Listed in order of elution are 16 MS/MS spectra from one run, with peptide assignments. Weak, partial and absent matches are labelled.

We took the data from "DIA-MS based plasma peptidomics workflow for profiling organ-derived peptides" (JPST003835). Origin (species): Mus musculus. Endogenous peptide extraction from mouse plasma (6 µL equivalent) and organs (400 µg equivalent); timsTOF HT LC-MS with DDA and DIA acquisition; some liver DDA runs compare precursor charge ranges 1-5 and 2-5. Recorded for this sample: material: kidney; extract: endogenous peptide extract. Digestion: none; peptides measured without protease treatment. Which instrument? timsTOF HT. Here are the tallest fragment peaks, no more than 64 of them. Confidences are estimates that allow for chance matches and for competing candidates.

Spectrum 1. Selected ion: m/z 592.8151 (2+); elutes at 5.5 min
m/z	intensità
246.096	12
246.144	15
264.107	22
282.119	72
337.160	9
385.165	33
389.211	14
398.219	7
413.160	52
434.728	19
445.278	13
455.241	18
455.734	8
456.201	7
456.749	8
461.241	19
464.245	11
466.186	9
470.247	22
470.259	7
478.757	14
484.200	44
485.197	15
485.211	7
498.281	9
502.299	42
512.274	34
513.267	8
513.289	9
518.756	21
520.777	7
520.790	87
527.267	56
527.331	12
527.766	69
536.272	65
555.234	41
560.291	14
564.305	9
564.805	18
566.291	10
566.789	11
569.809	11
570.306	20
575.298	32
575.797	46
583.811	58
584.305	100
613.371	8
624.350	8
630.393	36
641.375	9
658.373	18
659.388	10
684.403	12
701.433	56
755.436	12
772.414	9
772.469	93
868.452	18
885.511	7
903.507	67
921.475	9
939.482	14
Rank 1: GSHMAAKGKANL (99%)
Precursor error: +2.1 ppm
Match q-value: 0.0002
Source protein: Catalase (Cat, P24270)
Species: Mus musculus
Annotated peaks: 246.14 = y2, 264.11 = b3-H2O, 282.12 = b3, 385.17 = a4, 413.16 = b4, 434.73 = b9^2+, 445.28 = y4, 456.20 = a5, 461.24 = b10-H2O^2+, 466.19 = b5-H2O, 470.25 = b10^2+, 484.20 = b5, 502.30 = y5, 512.27 = y10-NH3^2+, 518.76 = b11-NH3^2+, 520.79 = y10^2+, 527.27 = b11^2+, 527.77 = b11^2+ isotope, 555.23 = b6, 564.31 = y11^2+, 583.81 = precursor-H2O^2+, 584.31 = precursor-NH3^2+, 613.37 = y6-NH3, 630.39 = y6, 684.40 = y7-NH3, 701.43 = y7, 755.44 = y8-NH3, 772.47 = y8, 868.45 = b9, 903.51 = y9, 921.48 = b10-H2O, 939.48 = b10

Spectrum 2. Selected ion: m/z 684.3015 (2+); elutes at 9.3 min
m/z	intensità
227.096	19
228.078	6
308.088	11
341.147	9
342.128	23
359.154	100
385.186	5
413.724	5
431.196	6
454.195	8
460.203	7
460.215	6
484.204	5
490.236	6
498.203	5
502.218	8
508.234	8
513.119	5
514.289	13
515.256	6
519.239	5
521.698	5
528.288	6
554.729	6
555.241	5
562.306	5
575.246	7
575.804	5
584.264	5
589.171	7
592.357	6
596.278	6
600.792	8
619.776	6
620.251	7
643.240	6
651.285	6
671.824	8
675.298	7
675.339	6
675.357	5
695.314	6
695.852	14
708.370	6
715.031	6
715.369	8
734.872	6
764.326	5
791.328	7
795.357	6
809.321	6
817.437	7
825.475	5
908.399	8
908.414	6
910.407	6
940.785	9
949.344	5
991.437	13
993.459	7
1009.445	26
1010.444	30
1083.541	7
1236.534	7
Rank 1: KDYTGEDVTPEN (90%)
Precursor error: -0.3 ppm
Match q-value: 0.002
Source protein: Legumain (Lgmn, O89017)
Species: Mus musculus
Annotated peaks: 341.15 = y3-H2O, 342.13 = y3-NH3, 359.15 = y3, 460.20 = y4, 490.24 = b4-H2O, 508.23 = b4, 675.30 = precursor-H2O^2+, 791.33 = b7-H2O, 809.32 = b7, 908.40 = b8, 991.44 = b9-H2O, 1009.45 = b9, 1010.44 = b9 isotope

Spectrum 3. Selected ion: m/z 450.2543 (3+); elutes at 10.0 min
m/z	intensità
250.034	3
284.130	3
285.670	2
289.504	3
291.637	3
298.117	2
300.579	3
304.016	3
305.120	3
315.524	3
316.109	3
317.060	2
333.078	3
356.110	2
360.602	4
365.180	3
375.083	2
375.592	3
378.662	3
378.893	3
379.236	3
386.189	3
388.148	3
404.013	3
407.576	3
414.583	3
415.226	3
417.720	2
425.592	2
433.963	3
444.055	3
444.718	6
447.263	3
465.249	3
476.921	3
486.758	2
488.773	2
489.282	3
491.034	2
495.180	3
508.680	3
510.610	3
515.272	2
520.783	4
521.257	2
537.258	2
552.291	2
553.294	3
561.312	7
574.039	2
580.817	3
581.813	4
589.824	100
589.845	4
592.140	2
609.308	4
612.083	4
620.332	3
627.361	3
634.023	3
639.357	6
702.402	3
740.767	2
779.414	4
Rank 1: AVGPRGPSGPQGIR (90%)
Precursor error: +2.9 ppm
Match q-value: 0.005
Source protein: Collagen alpha-2(I) chain (Col1a2, Q01149)
Species: Mus musculus
Annotated peaks: 285.67 = y5^2+, 552.29 = internal PRGPSG, 561.31 = y11^2+, 580.82 = y12-H2O^2+, 589.82 = y12^2+, 627.36 = y6, 639.36 = y13^2+, 779.41 = b9

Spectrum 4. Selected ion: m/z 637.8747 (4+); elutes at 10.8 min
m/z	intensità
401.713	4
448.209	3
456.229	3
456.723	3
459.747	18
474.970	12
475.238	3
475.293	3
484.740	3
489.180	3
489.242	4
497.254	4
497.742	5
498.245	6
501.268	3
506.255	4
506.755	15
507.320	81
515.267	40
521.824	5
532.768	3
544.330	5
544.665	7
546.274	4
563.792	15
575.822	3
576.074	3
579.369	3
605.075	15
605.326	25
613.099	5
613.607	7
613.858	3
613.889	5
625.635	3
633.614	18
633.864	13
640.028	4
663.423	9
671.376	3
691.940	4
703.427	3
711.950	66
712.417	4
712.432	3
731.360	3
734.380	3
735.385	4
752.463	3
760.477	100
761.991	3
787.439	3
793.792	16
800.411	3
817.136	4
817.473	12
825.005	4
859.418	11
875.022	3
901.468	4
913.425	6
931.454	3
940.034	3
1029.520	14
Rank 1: VADKKEETQPPVALKKEGIRRVG (90%)
Precursor error: +7.8 ppm
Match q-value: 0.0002
Source protein: SERPINE1 mRNA-binding protein 1 (Serbp1, Q9CY58)
Species: Mus musculus
Annotated peaks: 474.97 = y13^3+, 501.27 = internal DKKE, 506.26 = b9-H2O^2+, 506.76 = b9-NH3^2+, 507.32 = y14^3+, 515.27 = b9^2+, 521.82 = y9^2+, 563.79 = b10^2+, 613.89 = y11^2+, 633.61 = precursor-NH3^4+, 633.86 = precursor-NH3^4+ isotope, 663.42 = y12^2+, 671.38 = b6, 711.95 = y13^2+, 712.42 = y19^3+, 760.48 = y14^2+, 800.41 = b7, 817.14 = y22^3+, 875.02 = y16^2+, 901.47 = b8, 1029.52 = b9

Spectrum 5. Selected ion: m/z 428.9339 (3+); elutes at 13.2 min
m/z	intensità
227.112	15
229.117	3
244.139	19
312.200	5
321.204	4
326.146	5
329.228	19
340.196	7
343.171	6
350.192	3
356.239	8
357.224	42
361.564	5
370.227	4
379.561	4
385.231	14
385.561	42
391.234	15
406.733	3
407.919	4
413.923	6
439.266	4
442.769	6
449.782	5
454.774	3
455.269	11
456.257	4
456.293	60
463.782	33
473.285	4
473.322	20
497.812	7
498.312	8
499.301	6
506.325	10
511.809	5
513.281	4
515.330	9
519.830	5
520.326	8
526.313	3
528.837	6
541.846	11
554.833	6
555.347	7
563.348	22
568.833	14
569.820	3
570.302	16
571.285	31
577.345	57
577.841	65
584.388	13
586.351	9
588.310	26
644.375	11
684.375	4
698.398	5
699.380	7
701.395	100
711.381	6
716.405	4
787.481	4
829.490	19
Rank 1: SRLVKGERINI (90%)
Precursor error: +9.7 ppm
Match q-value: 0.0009
Source protein: Phytanoyl-CoA dioxygenase, peroxisomal (Phyh, O35386)
Species: Mus musculus
Annotated peaks: 227.11 = b2-NH3, 229.12 = y2-NH3, 244.14 = b2, 312.20 = b6-H2O^2+, 321.20 = b6^2+, 329.23 = a3, 340.20 = b3-NH3, 343.17 = internal GER, 357.22 = b3, 406.73 = y7-NH3^2+, 439.27 = b4-NH3, 454.77 = b8-H2O^2+, 455.27 = b8-NH3^2+, 456.26 = internal GERI, 456.29 = b4, 463.78 = b8^2+, 511.81 = b9-NH3^2+, 513.28 = internal ERIN, 515.33 = y4, 520.33 = b9^2+, 568.83 = b10-NH3^2+, 577.35 = b10^2+, 577.84 = b10^2+ isotope, 584.39 = b5, 644.38 = y5, 684.38 = y6-NH3, 701.40 = y6, 829.49 = y7

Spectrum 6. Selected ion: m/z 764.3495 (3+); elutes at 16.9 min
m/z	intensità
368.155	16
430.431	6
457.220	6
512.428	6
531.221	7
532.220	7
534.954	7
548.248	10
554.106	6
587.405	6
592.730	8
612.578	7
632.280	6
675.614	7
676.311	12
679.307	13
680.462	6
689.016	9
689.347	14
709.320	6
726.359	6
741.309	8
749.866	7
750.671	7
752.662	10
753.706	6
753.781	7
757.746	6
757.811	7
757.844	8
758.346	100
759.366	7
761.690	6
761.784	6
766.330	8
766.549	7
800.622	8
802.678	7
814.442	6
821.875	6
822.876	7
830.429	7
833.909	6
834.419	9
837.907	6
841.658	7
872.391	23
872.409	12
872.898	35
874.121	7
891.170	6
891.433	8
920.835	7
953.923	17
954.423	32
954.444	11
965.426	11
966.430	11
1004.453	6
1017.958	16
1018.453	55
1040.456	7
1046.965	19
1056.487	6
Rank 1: QQQYTQYGHNQRPPYGYY (90%)
Precursor error: +3.3 ppm
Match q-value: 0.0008
Source protein: RNA guanine-N7 methyltransferase activating subunit (Ramac, Q9CQY2)
Species: Mus musculus
Annotated peaks: 368.16 = b3-NH3, 531.22 = b4-NH3, 548.25 = b4, 676.31 = y11^2+, 757.84 = y12^2+, 758.35 = precursor-H2O^3+, 821.88 = y13^2+, 872.39 = y14^2+, 872.90 = y14^2+ isotope, 953.92 = y15^2+, 954.42 = y15^2+ isotope, 965.43 = b16-NH3^2+, 1017.96 = y16^2+, 1046.97 = b17-NH3^2+

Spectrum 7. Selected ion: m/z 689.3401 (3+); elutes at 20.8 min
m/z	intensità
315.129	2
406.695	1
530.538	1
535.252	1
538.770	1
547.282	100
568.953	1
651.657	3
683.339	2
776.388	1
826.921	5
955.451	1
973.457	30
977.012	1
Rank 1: (+42.01)-ASNVTNKTDPRSMNSRVF (60%); something unlisted (40%)
Annotated peaks: 315.13 = b3, 538.77 = y9-NH3^2+, 547.28 = y9^2+, 651.66 = y17^3+, 683.34 = precursor-H2O^3+, 776.39 = y13^2+, 826.92 = y14^2+, 955.45 = b9-H2O, 973.46 = b9

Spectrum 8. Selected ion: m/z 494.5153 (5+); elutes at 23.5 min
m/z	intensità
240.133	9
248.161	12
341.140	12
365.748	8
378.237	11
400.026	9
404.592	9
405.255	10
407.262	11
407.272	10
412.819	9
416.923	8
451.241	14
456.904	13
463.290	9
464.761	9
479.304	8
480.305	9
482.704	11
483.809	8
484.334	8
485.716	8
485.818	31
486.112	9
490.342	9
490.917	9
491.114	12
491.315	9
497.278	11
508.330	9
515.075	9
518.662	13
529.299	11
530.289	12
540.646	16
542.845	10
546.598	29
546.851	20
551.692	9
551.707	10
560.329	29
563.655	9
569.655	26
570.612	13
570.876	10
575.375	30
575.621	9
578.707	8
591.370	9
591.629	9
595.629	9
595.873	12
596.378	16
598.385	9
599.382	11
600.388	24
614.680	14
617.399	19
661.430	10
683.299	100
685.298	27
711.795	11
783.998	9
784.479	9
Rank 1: ATLKDITRRLKSIKNIQKITK (60%); something unlisted (40%)
Annotated peaks: 248.16 = y2, 365.75 = y6^2+, 480.31 = y20^5+, 490.92 = precursor-H2O^5+, 491.11 = precursor-NH3^5+, 491.32 = precursor-NH3^5+ isotope, 529.30 = b5, 599.38 = y5-H2O, 617.40 = y5

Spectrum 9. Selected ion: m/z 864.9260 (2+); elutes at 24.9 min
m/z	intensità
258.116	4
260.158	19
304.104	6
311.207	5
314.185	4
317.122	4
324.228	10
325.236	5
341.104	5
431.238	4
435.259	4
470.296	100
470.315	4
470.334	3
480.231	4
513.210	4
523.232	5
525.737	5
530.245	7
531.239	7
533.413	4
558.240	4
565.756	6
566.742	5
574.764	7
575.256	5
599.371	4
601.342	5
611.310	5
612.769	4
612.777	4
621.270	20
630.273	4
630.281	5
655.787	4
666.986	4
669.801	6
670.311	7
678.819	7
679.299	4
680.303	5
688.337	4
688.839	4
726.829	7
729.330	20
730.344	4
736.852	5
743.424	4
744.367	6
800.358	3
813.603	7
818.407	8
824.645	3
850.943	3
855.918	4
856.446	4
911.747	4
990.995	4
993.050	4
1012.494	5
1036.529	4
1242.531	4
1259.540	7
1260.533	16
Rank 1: (+42.01)-MEARAQSGNGSQPLLQ (90%)
Precursor error: +6.6 ppm
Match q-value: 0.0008
Source protein: Protein sprouty homolog 2 (Spry2, Q9QXV8)
Species: Mus musculus
Annotated peaks: 260.16 = y2, 324.23 = internal PLL, 470.30 = y4, 513.21 = b4-NH3, 530.25 = b4, 621.27 = b12-H2O^2+, 630.27 = b12^2+, 669.80 = b13-H2O^2+, 726.83 = b14-NH3^2+, 729.33 = b6, 855.92 = precursor-H2O^2+, 856.45 = y8, 1242.53 = b12-NH3, 1259.54 = b12

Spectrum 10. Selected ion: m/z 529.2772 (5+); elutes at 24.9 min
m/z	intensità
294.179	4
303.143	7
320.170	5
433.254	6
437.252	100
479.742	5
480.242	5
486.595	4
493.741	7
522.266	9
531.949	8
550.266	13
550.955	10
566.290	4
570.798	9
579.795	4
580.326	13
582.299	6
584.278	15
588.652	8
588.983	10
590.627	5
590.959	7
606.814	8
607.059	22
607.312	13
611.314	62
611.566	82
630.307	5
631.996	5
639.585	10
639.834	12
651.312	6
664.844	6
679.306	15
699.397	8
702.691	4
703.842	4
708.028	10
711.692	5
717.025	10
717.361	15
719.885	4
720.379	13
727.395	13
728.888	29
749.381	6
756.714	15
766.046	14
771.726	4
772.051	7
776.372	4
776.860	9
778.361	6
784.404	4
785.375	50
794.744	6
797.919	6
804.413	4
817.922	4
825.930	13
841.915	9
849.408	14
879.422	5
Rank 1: SLYRTEELGHPRSQDYRLFFK (90%)
Precursor error: +3.6 ppm
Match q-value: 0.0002
Source protein: Inorganic pyrophosphatase 2, mitochondrial (Ppa2, Q91VM9)
Species: Mus musculus
Annotated peaks: 294.18 = y2, 433.25 = internal LYR, 437.25 = y6^2+, 531.95 = y12^3+, 550.27 = internal YRTE, 550.96 = y13^3+, 580.33 = internal YRLF, 584.28 = internal PRSQD, 588.65 = y14^3+, 588.98 = y14^3+ isotope, 590.63 = b15^3+, 590.96 = b15^3+ isotope, 719.89 = y11-H2O^2+, 720.38 = b12^2+, 728.89 = y11^2+, 825.93 = y13^2+, 879.42 = b7

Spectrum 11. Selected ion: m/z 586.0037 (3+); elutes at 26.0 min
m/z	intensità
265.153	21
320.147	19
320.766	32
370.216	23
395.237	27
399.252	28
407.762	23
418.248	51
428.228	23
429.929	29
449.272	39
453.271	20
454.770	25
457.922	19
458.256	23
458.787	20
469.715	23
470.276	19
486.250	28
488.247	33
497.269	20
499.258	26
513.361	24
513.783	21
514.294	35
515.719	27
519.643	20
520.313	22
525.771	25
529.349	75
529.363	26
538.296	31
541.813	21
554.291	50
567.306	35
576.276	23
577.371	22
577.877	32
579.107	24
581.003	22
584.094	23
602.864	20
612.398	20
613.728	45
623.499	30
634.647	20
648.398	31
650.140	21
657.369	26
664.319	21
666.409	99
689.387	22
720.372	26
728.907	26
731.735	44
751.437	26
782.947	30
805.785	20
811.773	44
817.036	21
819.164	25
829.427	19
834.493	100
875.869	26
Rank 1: (+42.01)-GTPKQPSLAPAHALGLR (90%)
Precursor error: +5.8 ppm
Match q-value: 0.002
Source protein: Bcl2-associated agonist of cell death (Bad, Q61337)
Species: Mus musculus
Annotated peaks: 453.27 = y9^2+, 529.35 = y5, 538.30 = internal PKQPS, 554.29 = b5, 657.37 = y13-NH3^2+, 666.41 = y6, 720.37 = b7-H2O, 834.49 = y8

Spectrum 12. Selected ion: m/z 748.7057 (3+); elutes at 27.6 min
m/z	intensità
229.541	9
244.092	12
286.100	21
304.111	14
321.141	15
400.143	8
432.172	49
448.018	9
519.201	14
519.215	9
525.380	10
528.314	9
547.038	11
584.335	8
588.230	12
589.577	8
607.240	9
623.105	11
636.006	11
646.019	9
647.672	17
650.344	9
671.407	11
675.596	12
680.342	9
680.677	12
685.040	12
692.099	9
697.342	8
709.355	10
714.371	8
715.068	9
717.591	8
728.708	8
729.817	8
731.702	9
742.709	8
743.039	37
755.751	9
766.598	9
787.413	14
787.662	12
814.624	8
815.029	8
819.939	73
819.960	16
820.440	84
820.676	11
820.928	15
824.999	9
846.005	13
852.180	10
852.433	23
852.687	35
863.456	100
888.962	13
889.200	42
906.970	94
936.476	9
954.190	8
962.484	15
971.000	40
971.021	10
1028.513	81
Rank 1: TSDQSSPEIDEDRIPNSLLK (90%)
Precursor error: +1.6 ppm
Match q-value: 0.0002
Source protein: Protein phosphatase 1 regulatory subunit 1A (Ppp1r1a, Q9ERT9)
Species: Mus musculus
Annotated peaks: 244.09 = internal DQ, 286.10 = b3-H2O, 304.11 = b3, 432.17 = b4, 519.20 = b5, 528.31 = y9^2+, 588.23 = b6-H2O, 647.67 = y17^3+, 650.34 = y11^2+, 671.41 = y6, 819.94 = y14^2+, 820.44 = y14^2+ isotope, 863.46 = y15^2+, 906.97 = y16^2+, 962.48 = y17-NH3^2+, 971.00 = y17^2+, 1028.51 = y18^2+

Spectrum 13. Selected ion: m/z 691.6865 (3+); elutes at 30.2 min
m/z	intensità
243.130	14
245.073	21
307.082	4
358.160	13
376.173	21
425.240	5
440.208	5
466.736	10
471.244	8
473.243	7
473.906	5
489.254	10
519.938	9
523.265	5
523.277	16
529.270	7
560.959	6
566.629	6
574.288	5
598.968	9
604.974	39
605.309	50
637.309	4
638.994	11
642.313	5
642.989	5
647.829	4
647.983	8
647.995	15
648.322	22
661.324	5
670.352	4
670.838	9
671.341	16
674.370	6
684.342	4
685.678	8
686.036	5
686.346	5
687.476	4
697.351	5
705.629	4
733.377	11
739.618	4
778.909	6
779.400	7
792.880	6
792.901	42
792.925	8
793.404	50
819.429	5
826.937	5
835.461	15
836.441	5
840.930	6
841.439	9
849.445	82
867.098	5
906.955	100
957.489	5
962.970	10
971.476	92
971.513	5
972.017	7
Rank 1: GKKSMAASGNLGHTPFLDEL (90%)
Precursor error: +0.8 ppm
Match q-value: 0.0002
Source protein: Cytochrome b-c1 complex subunit 2, mitochondrial (Uqcrc2, Q9DB77)
Species: Mus musculus
Annotated peaks: 243.13 = y2-H2O, 358.16 = y3-H2O, 376.17 = y3, 466.74 = b10^2+, 471.24 = y4-H2O, 473.24 = internal PFLD, 489.25 = y4, 523.28 = b11^2+, 647.83 = y12-H2O^2+, 648.32 = y12-NH3^2+, 670.84 = b14^2+, 674.37 = b7, 685.68 = precursor-H2O^3+, 733.38 = y6, 792.90 = b16^2+, 793.40 = b16^2+ isotope, 840.93 = b17-NH3^2+, 841.44 = b17-NH3^2+ isotope, 849.45 = b17^2+, 906.96 = b18^2+, 962.97 = b19-NH3^2+, 971.48 = y8

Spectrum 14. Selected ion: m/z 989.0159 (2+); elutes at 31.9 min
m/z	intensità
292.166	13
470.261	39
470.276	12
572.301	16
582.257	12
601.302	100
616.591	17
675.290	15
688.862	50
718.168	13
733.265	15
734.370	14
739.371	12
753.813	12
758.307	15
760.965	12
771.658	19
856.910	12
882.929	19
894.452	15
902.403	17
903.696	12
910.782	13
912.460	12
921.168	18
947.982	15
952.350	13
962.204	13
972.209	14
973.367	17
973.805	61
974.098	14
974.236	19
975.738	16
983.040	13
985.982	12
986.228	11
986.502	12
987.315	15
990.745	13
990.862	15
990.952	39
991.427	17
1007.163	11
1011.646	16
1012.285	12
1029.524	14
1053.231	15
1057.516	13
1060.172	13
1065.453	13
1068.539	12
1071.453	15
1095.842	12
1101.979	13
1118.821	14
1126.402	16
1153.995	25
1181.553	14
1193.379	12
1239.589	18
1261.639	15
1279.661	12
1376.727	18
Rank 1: IVQEMPPQSPANIYYKV (90%)
Precursor error: +4.8 ppm
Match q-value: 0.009
Annotated peaks: 470.26 = b4, 572.30 = y4, 601.30 = b5, 688.86 = y12^2+, 882.93 = y15^2+, 1261.64 = y11-H2O, 1279.66 = y11, 1376.73 = y12

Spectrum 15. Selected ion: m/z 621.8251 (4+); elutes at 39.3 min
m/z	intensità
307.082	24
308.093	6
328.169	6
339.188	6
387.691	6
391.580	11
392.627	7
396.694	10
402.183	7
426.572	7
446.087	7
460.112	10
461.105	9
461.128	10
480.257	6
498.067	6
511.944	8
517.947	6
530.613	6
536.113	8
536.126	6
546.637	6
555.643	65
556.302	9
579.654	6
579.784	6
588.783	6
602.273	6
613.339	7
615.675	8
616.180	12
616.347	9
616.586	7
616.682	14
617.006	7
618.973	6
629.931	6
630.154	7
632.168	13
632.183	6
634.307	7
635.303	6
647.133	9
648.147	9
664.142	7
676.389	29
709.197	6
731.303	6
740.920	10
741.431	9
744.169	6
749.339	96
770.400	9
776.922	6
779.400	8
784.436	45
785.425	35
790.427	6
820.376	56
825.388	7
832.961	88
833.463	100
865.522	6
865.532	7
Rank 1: FRWSGDAPSELLRKFRNYEI (90%)
Precursor error: +0.1 ppm
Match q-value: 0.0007
Annotated peaks: 402.18 = b7-NH3^2+, 555.64 = y13^3+, 634.31 = b5, 740.92 = y11^2+, 749.34 = b6, 784.44 = y12^2+, 820.38 = b7, 832.96 = y13^2+, 833.46 = y13^2+ isotope

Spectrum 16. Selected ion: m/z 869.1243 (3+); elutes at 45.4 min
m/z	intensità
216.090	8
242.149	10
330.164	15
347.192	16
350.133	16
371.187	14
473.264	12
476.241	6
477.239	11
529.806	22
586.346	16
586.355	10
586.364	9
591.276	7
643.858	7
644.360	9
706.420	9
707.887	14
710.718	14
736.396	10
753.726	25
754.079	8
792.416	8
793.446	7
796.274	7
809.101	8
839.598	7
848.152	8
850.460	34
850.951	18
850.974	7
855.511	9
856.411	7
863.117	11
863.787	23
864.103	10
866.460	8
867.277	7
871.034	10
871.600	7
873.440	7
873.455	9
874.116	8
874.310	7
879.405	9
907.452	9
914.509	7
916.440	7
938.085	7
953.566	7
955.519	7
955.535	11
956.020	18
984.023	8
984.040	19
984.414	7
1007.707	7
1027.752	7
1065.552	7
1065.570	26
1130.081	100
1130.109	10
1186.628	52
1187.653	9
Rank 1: KLRESSLMLLDQGLDPLGYEIQS (99%)
Precursor error: +1.6 ppm
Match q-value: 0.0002
Source protein: Nuclear pore complex protein Nup107 (Nup107, Q8BH74)
Species: Mus musculus
Annotated peaks: 242.15 = internal IQ, 330.16 = y3-NH3, 347.19 = y3, 350.13 = internal GYE, 473.26 = b8^2+, 476.24 = y4, 529.81 = b9^2+, 586.35 = b10^2+, 643.86 = b11^2+, 644.36 = b11^2+ isotope, 707.89 = b12^2+, 736.40 = b13^2+, 850.46 = b15^2+, 863.12 = precursor-H2O^3+, 955.52 = b17^2+, 984.04 = b18^2+, 1065.57 = b19^2+, 1130.08 = b20^2+, 1186.63 = b21^2+